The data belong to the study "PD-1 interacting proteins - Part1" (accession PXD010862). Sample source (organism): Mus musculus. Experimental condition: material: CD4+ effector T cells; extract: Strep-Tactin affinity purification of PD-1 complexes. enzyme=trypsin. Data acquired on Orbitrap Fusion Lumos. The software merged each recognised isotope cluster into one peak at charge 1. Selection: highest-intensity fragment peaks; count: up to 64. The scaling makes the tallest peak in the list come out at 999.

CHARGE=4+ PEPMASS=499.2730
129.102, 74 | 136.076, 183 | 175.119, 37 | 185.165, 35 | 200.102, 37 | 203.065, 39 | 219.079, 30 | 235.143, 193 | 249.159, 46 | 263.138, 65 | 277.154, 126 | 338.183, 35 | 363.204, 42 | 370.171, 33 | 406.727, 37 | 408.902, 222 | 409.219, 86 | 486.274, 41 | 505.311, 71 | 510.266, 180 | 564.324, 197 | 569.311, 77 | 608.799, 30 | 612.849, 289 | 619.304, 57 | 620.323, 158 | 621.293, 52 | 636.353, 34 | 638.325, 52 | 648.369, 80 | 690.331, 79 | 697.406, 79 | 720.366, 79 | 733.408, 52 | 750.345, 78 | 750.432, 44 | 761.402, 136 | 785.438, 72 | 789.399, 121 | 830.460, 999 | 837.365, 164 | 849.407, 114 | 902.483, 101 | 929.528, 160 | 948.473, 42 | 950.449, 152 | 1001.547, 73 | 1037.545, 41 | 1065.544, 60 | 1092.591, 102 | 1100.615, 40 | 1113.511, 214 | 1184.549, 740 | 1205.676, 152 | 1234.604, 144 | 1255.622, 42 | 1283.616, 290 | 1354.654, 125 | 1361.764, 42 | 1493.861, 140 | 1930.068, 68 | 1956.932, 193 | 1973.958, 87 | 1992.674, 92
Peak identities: 129.102 = y1-H2O+, 136.076 = immonium Y, 406.727 = y7-H2O++, 486.274 = b4+, 569.311 = b5-CH4SO+, 620.323 = y5+, 690.331 = b6+, 733.408 = y6+, 761.402 = a7+, 789.399 = b7+, 830.460 = y7+, 902.483 = b8+, 929.528 = y8+, 1001.547 = b9-CH4SO+, 1037.545 = a9+, 1065.544 = b9+, 1092.591 = y9+, 1100.615 = b10-CH4SO+, 1205.676 = y10+, 1361.764 = y12+
First choice: M[Oxidation]KPLM[Oxidation]GVIYVPLTDKEK
Certainty: almost certain, 99%
Theoretical neutral mass: 1993.0628 Da; Mass error: +0.0 ppm; Matched intensity: 35%; Bond coverage: 9 of 16; Protein: Protein-L-isoaspartate(D-aspartate) O-methyltransferase (Pcmt1, P23506); Species: Mus musculus; Residues whose order the peaks leave open: M1-L4, T13-K17